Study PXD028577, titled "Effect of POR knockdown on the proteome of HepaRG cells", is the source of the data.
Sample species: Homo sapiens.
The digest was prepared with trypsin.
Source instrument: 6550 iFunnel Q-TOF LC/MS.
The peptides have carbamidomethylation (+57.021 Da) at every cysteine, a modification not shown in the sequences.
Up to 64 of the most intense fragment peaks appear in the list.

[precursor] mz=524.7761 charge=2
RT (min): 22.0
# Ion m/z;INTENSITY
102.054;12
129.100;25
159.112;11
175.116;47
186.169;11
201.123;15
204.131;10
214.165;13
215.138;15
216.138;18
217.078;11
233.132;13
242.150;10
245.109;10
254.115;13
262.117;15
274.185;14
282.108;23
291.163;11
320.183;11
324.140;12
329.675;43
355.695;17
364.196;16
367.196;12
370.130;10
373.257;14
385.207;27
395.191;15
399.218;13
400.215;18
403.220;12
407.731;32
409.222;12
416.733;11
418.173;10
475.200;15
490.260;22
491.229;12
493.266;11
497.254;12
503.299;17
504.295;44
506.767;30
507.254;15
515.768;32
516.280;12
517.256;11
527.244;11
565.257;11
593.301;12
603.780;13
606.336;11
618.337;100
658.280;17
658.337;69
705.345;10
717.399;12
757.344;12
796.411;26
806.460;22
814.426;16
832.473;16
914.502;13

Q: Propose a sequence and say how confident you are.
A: ESTLNMVVR 99%

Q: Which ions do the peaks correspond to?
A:
175.116 → y1
274.185 → y2
373.257 → y3
504.295 → y4
618.337 → y5
832.473 → y7
416.733 → y7 2+
407.731 → y7-H2O 2+
527.244 → b5-H2O
658.280 → b6-H2O
757.344 → b7-H2O
102.054 → a1
515.768 → prec-H2O 2+

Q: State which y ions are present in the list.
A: y1, y2, y3, y4, y5 and y7.

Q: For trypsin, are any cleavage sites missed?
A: None.